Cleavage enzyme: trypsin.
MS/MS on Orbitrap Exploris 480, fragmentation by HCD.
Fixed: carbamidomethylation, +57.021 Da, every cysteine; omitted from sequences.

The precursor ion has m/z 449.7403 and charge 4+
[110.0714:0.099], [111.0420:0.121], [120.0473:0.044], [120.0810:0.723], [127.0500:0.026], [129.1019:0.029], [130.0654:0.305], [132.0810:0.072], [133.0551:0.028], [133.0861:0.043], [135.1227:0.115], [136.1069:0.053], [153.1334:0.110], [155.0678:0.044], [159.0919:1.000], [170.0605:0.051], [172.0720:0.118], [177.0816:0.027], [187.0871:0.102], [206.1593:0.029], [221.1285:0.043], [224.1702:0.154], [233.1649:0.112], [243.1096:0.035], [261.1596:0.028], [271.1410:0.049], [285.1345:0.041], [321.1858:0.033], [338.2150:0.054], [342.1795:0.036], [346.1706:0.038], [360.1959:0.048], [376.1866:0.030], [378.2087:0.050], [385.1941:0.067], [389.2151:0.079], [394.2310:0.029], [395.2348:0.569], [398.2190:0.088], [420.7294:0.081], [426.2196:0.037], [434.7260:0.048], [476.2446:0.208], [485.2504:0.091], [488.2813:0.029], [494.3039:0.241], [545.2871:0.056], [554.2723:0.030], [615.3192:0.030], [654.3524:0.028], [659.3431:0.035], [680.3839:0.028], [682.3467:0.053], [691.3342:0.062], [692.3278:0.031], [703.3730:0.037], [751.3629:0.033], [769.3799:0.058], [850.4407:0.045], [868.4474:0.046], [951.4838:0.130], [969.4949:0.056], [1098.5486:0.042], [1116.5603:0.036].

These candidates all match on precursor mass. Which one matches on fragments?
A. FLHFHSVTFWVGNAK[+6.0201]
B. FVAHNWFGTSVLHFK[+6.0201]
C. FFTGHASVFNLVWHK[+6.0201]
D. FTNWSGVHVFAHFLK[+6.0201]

FLHFHSVTFWVGNAK[+6.0201], listed as A. Ion matches (b and y): 17 for A, 1 for B, 1 for C and 2 for D.

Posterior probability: 99%
Peak identities: 110.0714 [Imm-H] | 120.0810 [Imm-F] | 135.1227 [y1-H2O+] | 136.1069 [y1-NH3+] | 153.1334 [y1+] | 159.0919 [Imm-W] | 172.0720 [int(GN)] | 206.1593 [y2-H2O+] | 224.1702 [y2+] | 233.1649 [a2+] | 243.1096 [int(GNA)] | 261.1596 [b2+] | 271.1410 [int(VGN)] | 285.1345 [int(HF)] | 321.1858 [y3-NH3+] | 338.2150 [y3+] | 342.1795 [int(VGNA)] | 376.1866 [b6-H2O++] | 378.2087 [y4-NH3+] | 385.1941 [b6++] | 395.2348 [y4+] | 398.2190 [b3+] | 434.7260 [b7++] | 476.2446 [b8-H2O++] | 485.2504 [b8++] | 494.3039 [y5+] | 545.2871 [b4+] | 654.3524 [a5+] | 680.3839 [y6+] | 682.3467 [b5+] | 751.3629 [b6-H2O+] | 769.3799 [b6+] | 850.4407 [b7-H2O+] | 868.4474 [b7+] | 951.4838 [b8-H2O+] | 969.4949 [b8+] | 1098.5486 [b9-H2O+] | 1116.5603 [b9+]